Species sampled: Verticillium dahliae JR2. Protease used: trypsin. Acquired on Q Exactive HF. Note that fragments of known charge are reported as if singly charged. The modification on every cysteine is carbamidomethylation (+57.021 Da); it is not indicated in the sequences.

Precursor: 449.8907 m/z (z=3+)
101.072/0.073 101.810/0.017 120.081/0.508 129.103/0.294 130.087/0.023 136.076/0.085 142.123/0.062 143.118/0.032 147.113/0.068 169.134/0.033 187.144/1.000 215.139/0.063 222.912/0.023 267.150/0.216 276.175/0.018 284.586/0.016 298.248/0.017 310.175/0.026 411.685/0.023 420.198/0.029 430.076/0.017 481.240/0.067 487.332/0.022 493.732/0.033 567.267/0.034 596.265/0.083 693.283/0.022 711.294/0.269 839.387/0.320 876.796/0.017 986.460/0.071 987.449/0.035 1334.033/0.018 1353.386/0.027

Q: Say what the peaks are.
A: [(147.113, "y1 +K"), (310.175, "y2 +Y"), (481.240, "y4 +GN"), (596.265, "y5 +D"), (711.294, "y6 +D"), (839.387, "y7 +K"), (420.198, "y7++"), (986.460, "y8 +F"), (493.732, "y8++"), (567.267, "y9++ +F"), (215.139, "b2 +TI"), (129.103, "y1-H2O"), (130.087, "y1-NH3"), (693.283, "y6-H2O"), (411.685, "y7-NH3++"), (187.144, "a2"), (120.081, "imm F"), (136.076, "imm Y")]

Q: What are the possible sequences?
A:
  TIFFKDDGNYK - very strong